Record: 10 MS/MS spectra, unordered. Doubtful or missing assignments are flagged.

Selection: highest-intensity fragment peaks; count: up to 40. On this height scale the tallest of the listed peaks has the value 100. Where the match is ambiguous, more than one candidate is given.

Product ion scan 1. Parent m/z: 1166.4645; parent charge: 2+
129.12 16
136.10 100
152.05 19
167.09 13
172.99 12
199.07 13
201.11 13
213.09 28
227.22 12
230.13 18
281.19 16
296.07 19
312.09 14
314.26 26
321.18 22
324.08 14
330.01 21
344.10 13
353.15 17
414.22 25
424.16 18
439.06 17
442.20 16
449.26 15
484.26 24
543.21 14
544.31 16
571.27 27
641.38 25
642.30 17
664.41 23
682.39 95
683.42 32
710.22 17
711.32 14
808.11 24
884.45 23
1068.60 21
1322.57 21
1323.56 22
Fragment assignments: no assignments
ID: no reliable match
Neutral mass: 2330.914 Da

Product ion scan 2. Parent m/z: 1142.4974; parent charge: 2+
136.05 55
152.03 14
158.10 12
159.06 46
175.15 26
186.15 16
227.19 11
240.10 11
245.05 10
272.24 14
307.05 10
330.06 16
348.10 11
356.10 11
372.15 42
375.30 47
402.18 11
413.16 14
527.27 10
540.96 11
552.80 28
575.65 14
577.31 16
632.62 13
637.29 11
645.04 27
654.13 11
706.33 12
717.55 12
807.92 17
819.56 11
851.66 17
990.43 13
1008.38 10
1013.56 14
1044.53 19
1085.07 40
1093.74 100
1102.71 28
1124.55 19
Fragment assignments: precursor-H3PO4++ = 1093.74 | y3+ = 375.30 | W immonium = 159.06 | b3+ = 372.15 | y9++ = 552.80 | y11-H2O++ = 645.04 | y1+ = 175.15 | y14-H2O++ = 807.92 | y15-H3PO4++ = 851.66 | y5+ = 577.31 | b2+ = 186.15 | y6+ = 706.33 | a2+ or y1-NH3+ = 158.10 | y7+ = 819.56 | y11++ = 654.13 | y2-NH3+ = 245.05
ID: NAWLS(+79.97)PNDSDRELESDLSR
P(correct): 50%
Next best: NAWLSPNDS(+79.97)DRELESDLSR - 50%
These differ only in where the modification sits.
Protein's organism: Mus musculus; Neutral mass: 2282.980 Da

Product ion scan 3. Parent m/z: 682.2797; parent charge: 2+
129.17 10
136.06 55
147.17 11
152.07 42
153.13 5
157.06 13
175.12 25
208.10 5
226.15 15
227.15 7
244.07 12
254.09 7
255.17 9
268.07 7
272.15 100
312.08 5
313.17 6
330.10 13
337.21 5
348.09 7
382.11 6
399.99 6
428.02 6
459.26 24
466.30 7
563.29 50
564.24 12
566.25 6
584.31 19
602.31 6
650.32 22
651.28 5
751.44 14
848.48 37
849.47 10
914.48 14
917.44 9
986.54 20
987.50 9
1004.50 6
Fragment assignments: y5+ = 563.29 | y8+ = 848.48 | b2+ or y1+ = 175.12 | y9-H3PO4++ = 459.26 | y6+ = 650.32 | y7+ = 751.44 | b2-H2O+ = 157.06 | b3-H2O+ = 244.07 | y5+ iso1 = 564.24 | a2+ = 147.17 | y8+ iso1 = 849.47 | y9-H3PO4+ = 917.44 | y4+ = 466.30 | y10-H3PO4+ = 1004.50 | y6+ iso1 = 651.28
ID: SSSSS(+79.97)PTSPGSFR
P(correct): 55%
Next best: SS(+79.97)SSSPTSPGSFR - 25%; S(+79.97)SSSSPTSPGSFR - 10%
These differ only in where the modification sits.
Protein's organism: Mus musculus; Neutral mass: 1362.545 Da

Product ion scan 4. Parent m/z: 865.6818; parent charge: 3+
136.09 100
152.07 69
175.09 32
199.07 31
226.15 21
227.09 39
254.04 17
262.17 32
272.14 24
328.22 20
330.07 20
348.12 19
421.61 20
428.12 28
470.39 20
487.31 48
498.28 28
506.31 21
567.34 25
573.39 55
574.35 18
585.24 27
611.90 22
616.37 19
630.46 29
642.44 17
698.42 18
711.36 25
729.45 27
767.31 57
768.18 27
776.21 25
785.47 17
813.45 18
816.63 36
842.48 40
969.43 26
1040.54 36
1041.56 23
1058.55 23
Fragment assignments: no assignments
ID: no reliable match
Neutral mass: 2594.024 Da

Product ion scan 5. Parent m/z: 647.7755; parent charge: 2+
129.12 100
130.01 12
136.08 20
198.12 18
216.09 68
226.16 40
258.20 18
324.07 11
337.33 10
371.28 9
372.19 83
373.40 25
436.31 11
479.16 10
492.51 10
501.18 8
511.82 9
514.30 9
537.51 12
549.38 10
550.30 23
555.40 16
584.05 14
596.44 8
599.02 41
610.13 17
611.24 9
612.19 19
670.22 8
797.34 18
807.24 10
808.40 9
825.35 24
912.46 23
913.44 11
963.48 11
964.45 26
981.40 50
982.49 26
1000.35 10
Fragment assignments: y1-H2O+ = 129.12 | y3+ = 372.19 | b2+ = 216.09 | y9-H3PO4+ = 981.40 | precursor-H3PO4++ = 599.02 | y9-H3PO4+ iso1 = 982.49 | b8-H3PO4+ = 825.35 | y8+ = 912.46 | b5+ = 612.19 | b2-H2O+ = 198.12 | y7+ = 797.34 | y10-H3PO4++ = 555.40 | y8+ iso1 = 913.44 | b5-H3PO4+ = 514.30 | y5+ = 596.44
ID: SKS(+79.97)DNSSHPQK
P(correct): 95%
Elemental formula: C48H80N17O23P; Protein's organism: Mus musculus; Neutral mass: 1293.536 Da; Order not shown by the fragments: S1-K2, S7-H8, P9-K11

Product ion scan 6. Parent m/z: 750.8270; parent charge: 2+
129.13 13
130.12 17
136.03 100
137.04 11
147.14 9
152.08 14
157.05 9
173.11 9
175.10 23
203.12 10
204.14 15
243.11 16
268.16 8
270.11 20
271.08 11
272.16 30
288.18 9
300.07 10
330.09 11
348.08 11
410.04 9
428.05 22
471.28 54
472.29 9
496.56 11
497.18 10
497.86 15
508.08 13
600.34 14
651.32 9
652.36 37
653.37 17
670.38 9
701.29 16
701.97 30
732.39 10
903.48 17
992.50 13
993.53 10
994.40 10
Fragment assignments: no assignments
ID: unknown
Neutral mass: 1499.639 Da

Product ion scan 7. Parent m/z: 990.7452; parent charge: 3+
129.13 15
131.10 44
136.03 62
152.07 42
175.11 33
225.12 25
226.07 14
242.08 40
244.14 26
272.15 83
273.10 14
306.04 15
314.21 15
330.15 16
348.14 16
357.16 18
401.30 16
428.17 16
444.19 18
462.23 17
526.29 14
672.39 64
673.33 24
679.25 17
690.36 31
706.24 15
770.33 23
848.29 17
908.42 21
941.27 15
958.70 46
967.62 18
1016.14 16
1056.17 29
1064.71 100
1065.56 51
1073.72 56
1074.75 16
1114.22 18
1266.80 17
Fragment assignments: no assignments
ID: not identified
Neutral mass: 2969.214 Da

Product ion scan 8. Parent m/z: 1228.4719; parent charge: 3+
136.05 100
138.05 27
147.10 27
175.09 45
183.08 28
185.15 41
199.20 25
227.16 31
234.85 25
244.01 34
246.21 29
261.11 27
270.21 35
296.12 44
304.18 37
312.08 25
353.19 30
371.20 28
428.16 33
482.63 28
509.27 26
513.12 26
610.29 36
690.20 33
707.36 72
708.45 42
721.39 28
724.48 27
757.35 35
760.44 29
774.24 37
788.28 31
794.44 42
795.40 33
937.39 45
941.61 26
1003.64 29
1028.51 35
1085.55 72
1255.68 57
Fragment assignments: no assignments
ID: unassigned
Neutral mass: 3682.394 Da

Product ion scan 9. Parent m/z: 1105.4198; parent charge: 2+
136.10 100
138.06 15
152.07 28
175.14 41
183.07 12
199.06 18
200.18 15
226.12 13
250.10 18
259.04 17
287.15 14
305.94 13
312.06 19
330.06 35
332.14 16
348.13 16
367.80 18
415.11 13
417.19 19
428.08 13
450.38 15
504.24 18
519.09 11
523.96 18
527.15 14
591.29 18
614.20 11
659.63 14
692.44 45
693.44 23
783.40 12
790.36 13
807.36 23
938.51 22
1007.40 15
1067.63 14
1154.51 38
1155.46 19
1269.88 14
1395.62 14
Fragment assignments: no assignments
ID: unidentified
Neutral mass: 2208.825 Da

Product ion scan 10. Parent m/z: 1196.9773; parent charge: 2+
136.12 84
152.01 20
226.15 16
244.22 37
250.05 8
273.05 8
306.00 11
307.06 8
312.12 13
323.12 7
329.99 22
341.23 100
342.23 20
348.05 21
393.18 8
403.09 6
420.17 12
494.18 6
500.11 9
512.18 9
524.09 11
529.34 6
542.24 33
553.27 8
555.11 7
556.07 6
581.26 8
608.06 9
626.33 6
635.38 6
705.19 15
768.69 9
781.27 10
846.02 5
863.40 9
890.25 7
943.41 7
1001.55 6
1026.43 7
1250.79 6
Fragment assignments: no assignments
ID: unidentified
Neutral mass: 2391.940 Da

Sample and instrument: Sample: Mus musculus. Note that the instrument was Orbitrap Fusion Lumos. Fragment masses are of low resolution, good to about 0.5 m/z.